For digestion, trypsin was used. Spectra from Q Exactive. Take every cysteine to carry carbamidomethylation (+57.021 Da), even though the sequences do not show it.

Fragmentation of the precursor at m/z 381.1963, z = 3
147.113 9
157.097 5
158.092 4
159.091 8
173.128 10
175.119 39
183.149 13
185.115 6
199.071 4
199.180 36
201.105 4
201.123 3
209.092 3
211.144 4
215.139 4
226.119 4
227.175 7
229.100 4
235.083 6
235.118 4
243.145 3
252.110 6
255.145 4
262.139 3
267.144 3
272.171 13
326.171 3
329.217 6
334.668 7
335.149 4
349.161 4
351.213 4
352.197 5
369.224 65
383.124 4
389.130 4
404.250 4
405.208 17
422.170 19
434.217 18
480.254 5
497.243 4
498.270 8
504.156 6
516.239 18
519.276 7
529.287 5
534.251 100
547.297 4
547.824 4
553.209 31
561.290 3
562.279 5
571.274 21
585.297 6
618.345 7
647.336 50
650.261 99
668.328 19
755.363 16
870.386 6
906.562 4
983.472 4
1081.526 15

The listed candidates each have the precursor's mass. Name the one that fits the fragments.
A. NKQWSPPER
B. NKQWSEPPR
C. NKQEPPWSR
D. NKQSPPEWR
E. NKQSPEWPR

B, which is NKQWSEPPR. Matched b and y ions: 4 for A, 7 for B, 2 for C, 2 for D and 3 for E.

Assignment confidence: 99%
Annotation: y1-NH3 at 158.09 | imm(W) at 159.09 | y1 at 175.12 | y3²⁺ at 185.12 | b2-NH3 at 226.12 | b2 at 243.15 | y2-NH3 at 255.15 | y2 at 272.17 | y3-H2O at 351.21 | y3-NH3 at 352.20 | y3 at 369.22 | y4-H2O at 480.25 | y4 at 498.27 | y5 at 585.30